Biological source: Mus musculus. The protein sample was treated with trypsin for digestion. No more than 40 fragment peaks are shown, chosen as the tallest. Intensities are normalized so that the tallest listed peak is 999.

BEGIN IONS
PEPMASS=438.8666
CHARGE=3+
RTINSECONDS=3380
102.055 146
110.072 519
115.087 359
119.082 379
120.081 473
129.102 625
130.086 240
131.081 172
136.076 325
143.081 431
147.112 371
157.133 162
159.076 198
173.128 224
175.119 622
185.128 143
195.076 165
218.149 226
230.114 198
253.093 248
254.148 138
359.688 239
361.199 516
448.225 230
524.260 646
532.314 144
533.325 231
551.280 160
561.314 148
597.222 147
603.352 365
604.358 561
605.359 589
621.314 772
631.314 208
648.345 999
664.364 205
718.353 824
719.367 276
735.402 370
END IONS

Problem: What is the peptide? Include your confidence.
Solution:
* NTEHDPPYWR: very high

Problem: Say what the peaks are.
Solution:
- 621.314: y4
- 524.260: y3
- 175.119: y1
- 110.072: imm(H)
- 361.199: y2
- 136.076: imm(Y)
- 359.688: y5 2+
- 597.222: b5
- 102.055: imm(E)

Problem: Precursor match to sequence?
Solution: Calculated m/z: 438.8669; error: -0.7 ppm.